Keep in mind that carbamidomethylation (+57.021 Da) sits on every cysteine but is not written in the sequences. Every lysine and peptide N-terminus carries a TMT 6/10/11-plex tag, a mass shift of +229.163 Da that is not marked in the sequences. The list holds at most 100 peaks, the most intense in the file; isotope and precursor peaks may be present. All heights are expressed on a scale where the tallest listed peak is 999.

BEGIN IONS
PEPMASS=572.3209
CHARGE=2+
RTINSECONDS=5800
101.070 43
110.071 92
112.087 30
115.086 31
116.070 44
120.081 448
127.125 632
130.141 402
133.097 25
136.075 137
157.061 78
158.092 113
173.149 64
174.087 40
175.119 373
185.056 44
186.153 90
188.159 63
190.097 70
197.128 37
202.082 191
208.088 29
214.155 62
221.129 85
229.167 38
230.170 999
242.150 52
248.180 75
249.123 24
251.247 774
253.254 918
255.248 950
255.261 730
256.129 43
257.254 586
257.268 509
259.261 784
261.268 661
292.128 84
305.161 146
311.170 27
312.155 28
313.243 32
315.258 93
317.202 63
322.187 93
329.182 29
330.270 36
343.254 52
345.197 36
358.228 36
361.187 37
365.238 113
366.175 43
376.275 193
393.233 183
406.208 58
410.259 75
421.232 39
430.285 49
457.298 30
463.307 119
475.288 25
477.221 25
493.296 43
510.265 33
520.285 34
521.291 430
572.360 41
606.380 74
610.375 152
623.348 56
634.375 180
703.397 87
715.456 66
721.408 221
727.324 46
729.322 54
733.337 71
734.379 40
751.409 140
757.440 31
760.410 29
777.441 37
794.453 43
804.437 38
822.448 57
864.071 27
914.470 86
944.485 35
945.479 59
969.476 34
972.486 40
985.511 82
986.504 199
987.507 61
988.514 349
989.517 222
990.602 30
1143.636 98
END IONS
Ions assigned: 175.119 [y1]; 322.187 [y2]; 510.265 [y4]; 623.348 [y5]; 751.409 [y6]; 393.233 [b1]; 521.291 [b2]; 634.375 [b3]; 721.408 [b4]; 822.448 [b5]; 158.092 [y1-NH3]; 305.161 [y2-NH3]; 406.208 [y3-NH3]; 734.379 [y6-NH3]; 703.397 [b4-H2O]; 804.437 [b5-H2O]; 365.238 [a1]; 493.296 [a2]; 606.380 [a3]; 1143.636 [p]; 311.170 [int. QLS-H2O]; 329.182 [int. QLS]; 101.070 [immonium Q]; 112.087 [immonium R-NH3]; 120.081 [immonium F]; 136.075 [immonium Y]; 230.170 [intact tag]; 127.125 [tag reporter]; 130.141 [tag reporter]
Interpretation: YQLSTFR (99%)
Modified residues: only the fixed ones; Theoretical neutral mass: 1142.6287 Da; Mass error: -1.3 ppm; Bond coverage: 6 of 6; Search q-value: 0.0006; Taxon: Mytilus galloprovincialis; Stretches of unproven order: none

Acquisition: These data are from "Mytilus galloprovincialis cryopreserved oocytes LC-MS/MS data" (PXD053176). The material is from Mytilus galloprovincialis. The sample: material: oocytes; multiplexed conditions: seawater control, DMSO 1.5 M, ethylene glycol 1.5 M, each cryoprotectant with flash freezing or monitored slow freezing; fraction: 5. Enzymatic digestion was performed using trypsin. Instrument used: LTQ Orbitrap Elite.